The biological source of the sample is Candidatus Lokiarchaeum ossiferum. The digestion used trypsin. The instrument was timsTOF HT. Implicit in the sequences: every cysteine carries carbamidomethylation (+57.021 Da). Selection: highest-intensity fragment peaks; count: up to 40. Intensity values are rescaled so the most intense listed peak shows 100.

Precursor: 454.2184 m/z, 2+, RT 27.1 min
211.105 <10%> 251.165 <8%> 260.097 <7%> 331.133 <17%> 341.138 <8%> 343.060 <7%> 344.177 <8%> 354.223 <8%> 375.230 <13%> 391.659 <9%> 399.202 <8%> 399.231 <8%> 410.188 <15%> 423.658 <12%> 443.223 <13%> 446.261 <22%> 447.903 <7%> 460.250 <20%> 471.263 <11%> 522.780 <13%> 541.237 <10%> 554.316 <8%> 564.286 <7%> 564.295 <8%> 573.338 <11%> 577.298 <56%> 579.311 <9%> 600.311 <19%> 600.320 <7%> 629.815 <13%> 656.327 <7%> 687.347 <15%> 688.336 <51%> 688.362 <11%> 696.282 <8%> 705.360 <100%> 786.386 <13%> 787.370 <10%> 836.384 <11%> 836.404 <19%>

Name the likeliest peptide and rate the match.
#1 AMQMAIDK (prob. 99%)

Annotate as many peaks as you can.
* 344.177 = y6-H2O++
* 375.230 = y3
* 410.188 = y7-NH3++
* 446.261 = y4
* 577.298 = y5
* 687.347 = y6-H2O
* 688.336 = y6-NH3
* 705.360 = y6
* 836.404 = y7

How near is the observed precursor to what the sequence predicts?
The calculated m/z comes out at 454.2224, for an error of -8.9 ppm.

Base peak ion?
m/z 705.360 corresponds to y6, i.e. the last 6 residues (QMAIDK), charge 1+.

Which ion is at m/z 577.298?
Identity of m/z 577.298: y5 - the last 5 residues (MAIDK), charge 1+.

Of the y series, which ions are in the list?
y3, y4, y5, y6 and y7.